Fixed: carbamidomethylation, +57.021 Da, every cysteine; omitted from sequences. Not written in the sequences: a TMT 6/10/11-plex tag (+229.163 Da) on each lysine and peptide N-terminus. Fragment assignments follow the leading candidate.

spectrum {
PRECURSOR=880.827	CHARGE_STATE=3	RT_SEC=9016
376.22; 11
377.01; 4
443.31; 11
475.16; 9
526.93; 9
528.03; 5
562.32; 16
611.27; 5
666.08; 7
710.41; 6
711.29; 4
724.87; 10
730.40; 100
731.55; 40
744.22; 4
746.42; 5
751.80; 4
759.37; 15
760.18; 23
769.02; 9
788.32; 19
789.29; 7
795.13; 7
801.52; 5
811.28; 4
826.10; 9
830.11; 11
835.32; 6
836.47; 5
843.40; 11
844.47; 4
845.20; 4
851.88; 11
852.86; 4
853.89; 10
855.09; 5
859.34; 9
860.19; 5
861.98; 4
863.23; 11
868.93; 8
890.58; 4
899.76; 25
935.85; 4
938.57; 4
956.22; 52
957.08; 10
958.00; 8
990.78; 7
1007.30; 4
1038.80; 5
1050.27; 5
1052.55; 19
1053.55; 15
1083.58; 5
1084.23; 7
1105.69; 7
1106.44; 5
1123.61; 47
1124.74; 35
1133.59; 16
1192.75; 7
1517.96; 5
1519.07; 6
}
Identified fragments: 376.22 -> y1, 443.31 -> b3, 475.16 -> y2, 526.93 -> b9^2, 562.32 -> b10^2, 611.27 -> b5, 710.41 -> b6, 724.87 -> b13^2, 730.40 -> y5, 731.55 -> y5 13C, 759.37 -> y12^2 or b14-18^2, 795.13 -> y13^2, 826.10 -> b15^2, 843.40 -> y6, 890.58 -> b16-18^2, 956.22 -> b17^2, 1052.55 -> b9, 1053.55 -> b9 13C, 1083.58 -> b20^2, 1105.69 -> y8, 1123.61 -> b10, 1124.74 -> b10 13C, 1133.59 -> b21^2, 1192.75 -> y9
Candidate: AAAPAVDQVAPDLSDFLPSAVK
Confidence: confident, 99%
Lower-ranked matches: -
Explained intensity: 61%
Bond coverage: 12 of 21
Order not shown by the fragments: A1-A3, P4-A5, D7-V9, P11-L13, P18-A20

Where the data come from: Sample source (organism): Paratrimastix pyriformis. Conditions of this sample: material: cells; tmt channels: differential centrifugation subcellular fractions (LOPIT). Proteolysis was carried out with trypsin. The peptide ions were fragmented by CID; the mass spectrometer was Orbitrap Fusion. MS2 resolution: low (0.5 m/z tolerance).